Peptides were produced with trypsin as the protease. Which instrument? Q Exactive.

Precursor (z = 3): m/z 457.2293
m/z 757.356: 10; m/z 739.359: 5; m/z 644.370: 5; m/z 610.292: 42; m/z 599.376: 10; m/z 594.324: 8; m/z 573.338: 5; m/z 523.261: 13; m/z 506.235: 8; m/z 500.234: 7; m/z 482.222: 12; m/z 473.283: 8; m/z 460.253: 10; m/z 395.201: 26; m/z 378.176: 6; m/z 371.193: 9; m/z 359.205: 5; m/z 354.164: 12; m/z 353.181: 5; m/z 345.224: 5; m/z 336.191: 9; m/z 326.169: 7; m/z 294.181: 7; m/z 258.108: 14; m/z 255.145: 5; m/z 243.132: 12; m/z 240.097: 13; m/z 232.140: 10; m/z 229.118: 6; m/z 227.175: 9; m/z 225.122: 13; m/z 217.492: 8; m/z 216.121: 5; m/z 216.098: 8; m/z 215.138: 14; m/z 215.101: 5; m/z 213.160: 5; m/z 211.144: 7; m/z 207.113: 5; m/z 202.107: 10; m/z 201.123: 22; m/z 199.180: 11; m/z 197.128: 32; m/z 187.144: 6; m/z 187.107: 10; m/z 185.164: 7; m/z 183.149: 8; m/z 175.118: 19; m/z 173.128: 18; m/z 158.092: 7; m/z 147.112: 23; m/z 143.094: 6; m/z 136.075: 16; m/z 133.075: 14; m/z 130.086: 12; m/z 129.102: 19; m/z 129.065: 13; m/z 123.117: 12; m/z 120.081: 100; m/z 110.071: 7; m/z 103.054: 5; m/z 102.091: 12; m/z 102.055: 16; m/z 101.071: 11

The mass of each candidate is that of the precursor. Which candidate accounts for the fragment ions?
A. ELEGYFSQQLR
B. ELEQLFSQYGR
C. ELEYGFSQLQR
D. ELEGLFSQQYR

It is B, ELEQLFSQYGR. Number of matched b and y ions: 2 for A, 8 for B, 2 for C and 2 for D.

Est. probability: 99%
Fragment matches:
* 175.118 = y1
* 232.140 = y2
* 395.201 = y3
* 523.261 = y4
* 610.292 = y5
* 757.356 = y6
* 243.132 = b2
* 500.234 = b4
* 158.092 = y1-NH3
* 378.176 = y3-NH3
* 506.235 = y4-NH3
* 225.122 = b2-H2O
* 354.164 = b3-H2O
* 482.222 = b4-H2O
* 102.055 = a1
* 215.138 = a2
* 216.098 = internal-SQ
* 240.097 = internal-EQ-H2O
* 258.108 = internal-EQ
* 353.181 = internal-LEQ-H2O
* 371.193 = internal-LEQ
* 101.071 = Q immonium
* 120.081 = F immonium
* 136.075 = Y immonium